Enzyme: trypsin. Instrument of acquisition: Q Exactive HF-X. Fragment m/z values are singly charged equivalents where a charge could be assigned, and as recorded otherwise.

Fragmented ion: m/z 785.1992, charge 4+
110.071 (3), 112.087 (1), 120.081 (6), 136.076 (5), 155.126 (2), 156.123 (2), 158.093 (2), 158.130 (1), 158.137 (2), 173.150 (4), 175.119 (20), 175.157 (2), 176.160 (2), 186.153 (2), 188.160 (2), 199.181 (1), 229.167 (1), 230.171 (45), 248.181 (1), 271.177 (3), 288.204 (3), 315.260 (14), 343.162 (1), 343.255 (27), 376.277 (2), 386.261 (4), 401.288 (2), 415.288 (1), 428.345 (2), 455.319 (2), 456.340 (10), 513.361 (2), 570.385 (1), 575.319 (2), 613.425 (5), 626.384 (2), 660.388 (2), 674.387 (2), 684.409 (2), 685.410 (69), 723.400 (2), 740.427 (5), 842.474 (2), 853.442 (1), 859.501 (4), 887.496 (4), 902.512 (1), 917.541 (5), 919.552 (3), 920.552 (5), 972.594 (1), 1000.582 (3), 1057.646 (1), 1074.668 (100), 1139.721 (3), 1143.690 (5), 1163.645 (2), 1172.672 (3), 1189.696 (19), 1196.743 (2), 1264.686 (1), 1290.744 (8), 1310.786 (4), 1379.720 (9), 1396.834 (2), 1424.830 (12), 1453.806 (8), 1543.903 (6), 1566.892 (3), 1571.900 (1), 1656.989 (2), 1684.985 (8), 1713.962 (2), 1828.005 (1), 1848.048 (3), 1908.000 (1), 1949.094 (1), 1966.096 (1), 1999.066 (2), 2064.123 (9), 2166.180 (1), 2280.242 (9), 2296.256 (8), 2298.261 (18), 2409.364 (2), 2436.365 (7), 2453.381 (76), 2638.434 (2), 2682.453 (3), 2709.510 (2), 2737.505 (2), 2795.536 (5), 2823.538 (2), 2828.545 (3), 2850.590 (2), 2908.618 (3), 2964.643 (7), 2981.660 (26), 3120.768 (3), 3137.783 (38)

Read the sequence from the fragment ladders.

Converting the precursor at m/z 785.1992 (4+) to neutral mass gives 3136.768 Da.

y series, reading in from the C-terminus, initial value water plus a proton (19.018):
y1 175.119: +156.101 = R
y2 288.204: +113.085 = L/I
y3 401.288: +113.084 = L/I
y5 660.388: +259.100 = a gap that fits C(+57.02) + V, or M + Q (order open)
y7 1074.668: +414.280 = a gap that fits G + K(+229.16) (order open)
y8 1189.696: +115.028 = a mass that would fit D
y9 1290.744: +101.048 = T
y10 1453.806: +163.062 = Y
y11 1566.892: +113.086 = L/I
y12 1713.962: +147.070 = F
y13 1828.005: +114.043 = N
y15 1999.066: +171.061 = a gap that fits G + N (order open)
y17 2453.381: +454.315 = a gap that fits K(+229.16) + P (order open)
y(n) 2682.453: +229.072 = a gap that fits D + N (order open)
y(n) 2795.536: +113.083 = L/I
MH+ - last y ion: 342.24 = L/I with the terminal +229.16

b ions read from the N-terminal end; the starting point is a proton (1.007):
b1 343.255: +342.248 = L/I with the terminal +229.16
b2 456.340: +113.085 = L/I
b3 513.361: +57.021 = G
b4 570.385: +57.024 = G
b5 685.410: +115.025 = D
b7 1139.721: +454.311 = a gap that fits K(+229.16) + P (order open)
b8 1196.743: +57.022 = G
b9 1310.786: +114.043 = N
b10 1424.830: +114.044 = N
b11 1571.900: +147.070 = F
b12 1684.985: +113.085 = L/I
b13 1848.048: +163.063 = Y
b14 1949.094: +101.046 = T
b15 2064.123: +115.029 = a mass that would fit D
b(n) 2638.434: +574.311 = an unread stretch
b(n) 2737.505: +99.071 = V
b(n) 2850.590: +113.085 = L/I
Taking water and the last b ion from MH+ leaves 269.17 = a gap that fits L/I + R (order open)

The complement of y 660.388 lies 160.04 from b 2638.434: C(+57.02)

The steps fix [TMT6plex]-LLGGD<gap 454.311>GNNFLYT<gap 115.029><gap 414.280>C[Carbamidomethyl]VLLR, where a mass stands for residues that they leave open. Each L may be isoleucine.

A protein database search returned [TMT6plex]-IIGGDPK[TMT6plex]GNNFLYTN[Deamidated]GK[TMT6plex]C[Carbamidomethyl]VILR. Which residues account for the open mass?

Gap 454.311 -> PK[TMT6plex] (454.311)
Gap 115.029 -> N[Deamidated] (115.027)
Gap 414.280 -> GK[TMT6plex] (414.279)
The whole peptide comes to 3136.768 Da, against 3136.768 measured.

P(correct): 99%
Fragment annotation: imm. R-NH3 = 112.087 | imm. F = 120.081 | imm. Y = 136.076 | y_1-NH3 = 158.093 | y_1 = 175.119 | cleaved tag = 230.171 | y_2-NH3 = 271.177 | y_2 = 288.204 | a_1 = 315.260 | int(IGGD) = 343.162 | b_1 = 343.255 | y_3 = 401.288 | int(K[TMT6plex]G) = 415.288 | a_2 = 428.345 | int(PK[TMT6plex]) = 455.319 | b_2 = 456.340 | b_3 = 513.361 | b_4 = 570.385 | int(GK[TMT6plex]C[Carbamidomethyl]) = 575.319 | int(PK[TMT6plex]GN) = 626.384 | y_5 = 660.388 | int(GK[TMT6plex]C[Carbamidomethyl]V) = 674.387 | b_5 = 685.410 | int(PK[TMT6plex]GNN) = 740.427 | int(PK[TMT6plex]GNNF) = 887.496 | y_7-NH3 = 1057.646 | y_7 = 1074.668 | b_7 = 1139.721 | y_8-NH3 = 1172.672 | y_8 = 1189.696 | b_8 = 1196.743 | y_9 = 1290.744 | b_9 = 1310.786 | a_10 = 1396.834 | b_10 = 1424.830 | y_10 = 1453.806 | a_11 = 1543.903 | y_11 = 1566.892 | b_11 = 1571.900 | a_12 = 1656.989 | b_12 = 1684.985 | y_12 = 1713.962 | y_13 = 1828.005 | b_13 = 1848.048 | b_14 = 1949.094 | y_15 = 1999.066 | b_15 = 2064.123 | y_17-NH3 = 2436.365 | y_17 = 2453.381 | b_18 = 2638.434 | y_20 = 2682.453 | a_19 = 2709.510 | b_19 = 2737.505 | y_21 = 2795.536 | b_20 = 2850.590 | parent = 3137.783